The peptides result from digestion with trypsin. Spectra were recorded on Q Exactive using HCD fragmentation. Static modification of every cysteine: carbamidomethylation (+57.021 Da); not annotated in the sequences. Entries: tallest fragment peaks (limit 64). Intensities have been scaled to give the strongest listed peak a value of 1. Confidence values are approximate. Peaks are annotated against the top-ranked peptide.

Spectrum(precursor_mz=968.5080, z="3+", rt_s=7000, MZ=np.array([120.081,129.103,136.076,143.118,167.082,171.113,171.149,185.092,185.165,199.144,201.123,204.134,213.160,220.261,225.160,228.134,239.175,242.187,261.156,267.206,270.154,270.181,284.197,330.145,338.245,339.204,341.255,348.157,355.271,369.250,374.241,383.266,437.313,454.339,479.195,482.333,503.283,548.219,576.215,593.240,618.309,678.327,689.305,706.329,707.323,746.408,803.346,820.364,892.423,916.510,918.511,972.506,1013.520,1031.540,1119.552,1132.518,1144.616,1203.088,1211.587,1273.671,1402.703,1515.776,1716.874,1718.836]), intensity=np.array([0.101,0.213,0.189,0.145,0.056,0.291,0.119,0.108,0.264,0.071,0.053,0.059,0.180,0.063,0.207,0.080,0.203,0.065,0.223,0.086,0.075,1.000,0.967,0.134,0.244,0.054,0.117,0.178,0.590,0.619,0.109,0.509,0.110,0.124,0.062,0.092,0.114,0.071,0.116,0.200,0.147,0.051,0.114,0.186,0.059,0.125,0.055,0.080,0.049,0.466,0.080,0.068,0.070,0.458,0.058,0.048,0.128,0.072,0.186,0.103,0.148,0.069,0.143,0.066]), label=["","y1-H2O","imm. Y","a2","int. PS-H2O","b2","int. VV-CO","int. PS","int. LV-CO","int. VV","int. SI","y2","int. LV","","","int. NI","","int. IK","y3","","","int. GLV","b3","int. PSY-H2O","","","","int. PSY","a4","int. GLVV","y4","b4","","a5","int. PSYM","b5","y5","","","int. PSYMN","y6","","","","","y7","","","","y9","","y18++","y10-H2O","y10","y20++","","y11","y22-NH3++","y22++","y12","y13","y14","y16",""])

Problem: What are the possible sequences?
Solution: IGLVVPSYMNINSIEELN[Deamidated]GIKDELGGK - 0.99